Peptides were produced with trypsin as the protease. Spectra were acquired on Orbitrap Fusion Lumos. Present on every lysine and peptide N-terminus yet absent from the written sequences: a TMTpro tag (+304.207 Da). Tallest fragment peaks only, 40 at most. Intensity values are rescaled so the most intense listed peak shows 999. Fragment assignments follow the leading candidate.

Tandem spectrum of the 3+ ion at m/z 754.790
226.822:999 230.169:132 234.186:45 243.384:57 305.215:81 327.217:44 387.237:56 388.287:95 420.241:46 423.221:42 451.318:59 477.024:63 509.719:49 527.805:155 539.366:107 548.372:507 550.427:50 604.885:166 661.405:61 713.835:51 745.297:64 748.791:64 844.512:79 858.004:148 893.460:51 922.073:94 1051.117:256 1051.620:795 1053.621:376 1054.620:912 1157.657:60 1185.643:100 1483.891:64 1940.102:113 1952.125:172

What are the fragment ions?
y1 +K at 451.318; y2 +P at 548.372; y4^2+ +PK at 539.366; y5^2+ +M at 604.885; y8^2+ +KSD at 922.073; b1 +D at 420.241; b4^2+ +KSD at 527.805; b5 +M at 1185.643; b7^2+ +PK at 858.004; prec-H2O^3+ at 748.791; internal MPK at 661.405; intact tag at 305.215

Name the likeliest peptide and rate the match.
- DKSDMPKPK: 0.99

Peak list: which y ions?
y1, y2, y4, y5 and y8.

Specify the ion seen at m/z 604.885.
The signal at m/z 604.885 corresponds to y5^2+, namely the last 5 residues (MPKPK), charge 2+.

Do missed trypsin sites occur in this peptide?
1 missed: after K2.